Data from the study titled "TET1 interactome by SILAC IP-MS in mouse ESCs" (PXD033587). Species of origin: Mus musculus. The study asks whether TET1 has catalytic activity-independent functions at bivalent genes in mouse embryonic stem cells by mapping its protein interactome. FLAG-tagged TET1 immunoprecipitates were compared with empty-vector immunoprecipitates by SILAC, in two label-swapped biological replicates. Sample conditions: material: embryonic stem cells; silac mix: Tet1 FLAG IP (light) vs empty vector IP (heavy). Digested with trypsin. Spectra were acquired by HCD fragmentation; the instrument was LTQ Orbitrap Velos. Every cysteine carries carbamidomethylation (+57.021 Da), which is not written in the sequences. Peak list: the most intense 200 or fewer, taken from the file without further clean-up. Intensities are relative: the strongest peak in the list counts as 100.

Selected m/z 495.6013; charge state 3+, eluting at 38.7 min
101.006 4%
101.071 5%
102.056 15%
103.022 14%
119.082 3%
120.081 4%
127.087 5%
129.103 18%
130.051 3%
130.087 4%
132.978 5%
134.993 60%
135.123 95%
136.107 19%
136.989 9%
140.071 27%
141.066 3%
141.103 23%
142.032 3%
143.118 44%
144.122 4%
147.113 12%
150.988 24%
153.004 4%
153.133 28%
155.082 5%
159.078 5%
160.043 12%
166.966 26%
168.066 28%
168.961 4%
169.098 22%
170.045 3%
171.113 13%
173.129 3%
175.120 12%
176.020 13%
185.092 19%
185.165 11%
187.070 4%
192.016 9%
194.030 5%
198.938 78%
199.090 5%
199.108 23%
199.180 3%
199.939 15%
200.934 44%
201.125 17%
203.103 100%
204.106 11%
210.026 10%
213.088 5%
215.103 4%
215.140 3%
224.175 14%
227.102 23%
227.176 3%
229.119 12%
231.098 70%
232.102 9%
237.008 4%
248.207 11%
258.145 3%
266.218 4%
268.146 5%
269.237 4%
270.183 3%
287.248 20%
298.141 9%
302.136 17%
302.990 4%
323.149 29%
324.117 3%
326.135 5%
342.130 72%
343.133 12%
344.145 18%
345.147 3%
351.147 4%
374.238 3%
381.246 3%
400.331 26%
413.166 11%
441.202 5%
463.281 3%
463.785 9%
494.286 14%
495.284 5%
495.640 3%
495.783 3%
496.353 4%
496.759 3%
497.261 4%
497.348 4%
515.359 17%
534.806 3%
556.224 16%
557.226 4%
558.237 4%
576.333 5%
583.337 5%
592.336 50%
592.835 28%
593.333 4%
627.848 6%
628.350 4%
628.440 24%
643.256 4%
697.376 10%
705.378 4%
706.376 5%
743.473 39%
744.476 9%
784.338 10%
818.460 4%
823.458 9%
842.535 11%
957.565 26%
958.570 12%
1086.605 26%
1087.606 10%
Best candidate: TEAPEDVDLDLK(+6.02)K(+6.02)
Conf.: very high
Mods: a heavy SILAC label on K12 and a heavy SILAC label on K13; Calculated monoisotopic mass: 1483.7809 Da; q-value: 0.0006; Protein's organism: Mus musculus; Neutral mass: 1483.782 Da
What each peak is:
ion	m/z
a2	203.10
y1-H2O	135.12
internal PED	342.13
b2	231.10
y10 2+	592.34
y6	743.47
y1	153.13
y10 2+ isotope	592.84
y3	400.33
y8	957.57
y9	1086.61
y5	628.44
y2	287.25
y1-NH3	136.11
internal EDV	344.15
y4	515.36
b3	302.14
internal PEDVD	556.22
Imm-E	102.06
y8 isotope	958.57
internal PED isotope	343.13
internal APED	413.17
y7	842.54
a2 isotope	204.11
y9 isotope	1087.61
b2 isotope	232.10
y6 isotope	744.48
internal EAP	298.14
y11 2+	627.85
y10-H2O 2+	583.34
internal EDV-H2O	326.14
b2-H2O	213.09
y2-H2O	269.24
internal PEDVD isotope	557.23
y10 2+ 2nd isotope	593.33
y11 2+ isotope	628.35
b6	643.26
y4-H2O	497.35
y9-H2O 2+	534.81
internal EDV isotope	345.15
internal PED-H2O	324.12